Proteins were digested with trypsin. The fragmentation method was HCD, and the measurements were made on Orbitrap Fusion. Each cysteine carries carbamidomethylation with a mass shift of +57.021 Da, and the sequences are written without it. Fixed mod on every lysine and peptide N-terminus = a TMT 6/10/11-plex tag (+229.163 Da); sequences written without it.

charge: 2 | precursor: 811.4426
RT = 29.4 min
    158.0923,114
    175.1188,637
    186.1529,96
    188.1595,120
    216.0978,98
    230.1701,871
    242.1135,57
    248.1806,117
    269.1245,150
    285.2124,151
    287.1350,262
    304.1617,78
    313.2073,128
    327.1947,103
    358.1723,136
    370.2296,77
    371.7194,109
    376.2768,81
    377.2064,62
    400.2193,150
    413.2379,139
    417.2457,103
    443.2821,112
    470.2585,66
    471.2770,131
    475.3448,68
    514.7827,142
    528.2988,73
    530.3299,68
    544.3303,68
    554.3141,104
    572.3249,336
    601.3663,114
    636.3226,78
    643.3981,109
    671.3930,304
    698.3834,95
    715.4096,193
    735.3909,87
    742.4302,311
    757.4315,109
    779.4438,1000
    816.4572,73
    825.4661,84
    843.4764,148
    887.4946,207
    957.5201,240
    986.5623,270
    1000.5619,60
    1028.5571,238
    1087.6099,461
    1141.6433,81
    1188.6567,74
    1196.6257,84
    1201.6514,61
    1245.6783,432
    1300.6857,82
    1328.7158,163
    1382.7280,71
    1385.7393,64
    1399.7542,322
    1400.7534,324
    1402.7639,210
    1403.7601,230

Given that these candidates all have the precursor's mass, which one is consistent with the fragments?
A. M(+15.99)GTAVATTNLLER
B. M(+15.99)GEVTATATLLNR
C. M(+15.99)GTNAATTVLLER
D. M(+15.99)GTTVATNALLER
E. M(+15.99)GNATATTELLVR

Selected: D, M(+15.99)GTTVATNALLER.

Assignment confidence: near certain, 99%
Matched peaks: 158.0923 [y1-NH3], 175.1188 [y1], 230.1701 [cleaved tag], 287.1350 [y2-NH3], 304.1617 [y2], 358.1723 [int. ATNA], 370.2296 [b2-CH4SO], 377.2064 [b1], 400.2193 [y3-NH3], 417.2457 [y3], 471.2770 [b3-CH4SO], 530.3299 [y4], 572.3249 [b4-CH4SO], 601.3663 [y5], 636.3226 [b4], 671.3930 [b5-CH4SO], 698.3834 [y6-NH3], 715.4096 [y6], 735.3909 [b5], 742.4302 [b6-CH4SO], 779.4438 [parent-CH4SO++], 816.4572 [y7], 843.4764 [b7-CH4SO], 887.4946 [y8], 957.5201 [b8-CH4SO], 986.5623 [y9], 1028.5571 [b9-CH4SO], 1087.6099 [y10], 1141.6433 [b10-CH4SO], 1188.6567 [y11], 1245.6783 [y12]